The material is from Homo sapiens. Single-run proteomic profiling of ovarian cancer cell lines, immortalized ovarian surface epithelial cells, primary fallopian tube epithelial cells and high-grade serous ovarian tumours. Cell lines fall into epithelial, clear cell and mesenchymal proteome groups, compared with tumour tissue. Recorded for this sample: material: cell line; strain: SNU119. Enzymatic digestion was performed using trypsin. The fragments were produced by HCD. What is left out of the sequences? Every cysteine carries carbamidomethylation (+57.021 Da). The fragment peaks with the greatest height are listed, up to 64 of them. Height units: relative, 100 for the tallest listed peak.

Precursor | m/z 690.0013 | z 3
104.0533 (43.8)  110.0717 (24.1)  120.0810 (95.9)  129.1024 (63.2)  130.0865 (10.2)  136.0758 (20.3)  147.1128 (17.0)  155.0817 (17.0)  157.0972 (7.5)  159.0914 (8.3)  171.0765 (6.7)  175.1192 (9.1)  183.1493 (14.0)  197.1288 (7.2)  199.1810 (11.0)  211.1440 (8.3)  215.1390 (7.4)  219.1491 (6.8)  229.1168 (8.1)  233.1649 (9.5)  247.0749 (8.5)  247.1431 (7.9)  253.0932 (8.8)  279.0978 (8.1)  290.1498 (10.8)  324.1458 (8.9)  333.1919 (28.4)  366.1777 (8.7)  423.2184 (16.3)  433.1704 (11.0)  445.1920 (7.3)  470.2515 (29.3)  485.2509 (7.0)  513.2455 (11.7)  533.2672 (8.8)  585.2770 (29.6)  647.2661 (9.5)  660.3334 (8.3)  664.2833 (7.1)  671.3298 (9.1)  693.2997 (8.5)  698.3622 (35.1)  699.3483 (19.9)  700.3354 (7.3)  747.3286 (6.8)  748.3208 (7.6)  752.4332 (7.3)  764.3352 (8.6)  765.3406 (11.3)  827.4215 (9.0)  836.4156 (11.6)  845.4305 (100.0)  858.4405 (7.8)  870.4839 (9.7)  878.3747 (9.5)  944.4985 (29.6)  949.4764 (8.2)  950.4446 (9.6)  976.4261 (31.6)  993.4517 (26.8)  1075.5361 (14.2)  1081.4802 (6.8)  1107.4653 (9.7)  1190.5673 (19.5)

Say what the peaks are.
104.0533 (Imm-M), 110.0717 (Imm-H), 120.0810 (Imm-F), 129.1024 (y1-H2O), 130.0865 (y1-NH3), 136.0758 (Imm-Y), 147.1128 (y1), 159.0914 (Imm-W), 197.1288 (int TL-H2O), 215.1390 (int TL), 219.1491 (int VF-CO), 229.1168 (int LD), 247.0749 (int DM), 247.1431 (int VF), 253.0932 (int DH), 279.0978 (int YD), 324.1458 (int HW), 333.1919 (y2), 366.1777 (int LDH), 423.2184 (y6 2+), 433.1704 (b3-NH3), 445.1920 (int DTLD), 470.2515 (y3), 513.2455 (int FLDH), 585.2770 (y4), 647.2661 (b5-NH3), 698.3622 (y5), 747.3286 (b6-H2O), 748.3208 (b6-NH3), 765.3406 (b6), 827.4215 (y6-H2O), 845.4305 (y6), 944.4985 (y7), 976.4261 (b8-NH3), 993.4517 (b8), 1075.5361 (y8), 1107.4653 (b9-NH3), 1190.5673 (y9)

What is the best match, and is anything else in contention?
(carb)-KYDVDTLDMVFLDHWK (0.99)

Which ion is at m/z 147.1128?
The ion y1 accounts for m/z 147.1128: the last residue (K), charge 1+.

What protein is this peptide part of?
Catechol O-methyltransferase (COMT, P21964), residues 179 to 194.

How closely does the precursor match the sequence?
The m/z calculates to 689.9997, so the error is +2.4 ppm.

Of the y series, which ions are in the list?
y1, y2, y3, y4, y5, y6, y7, y8 and y9.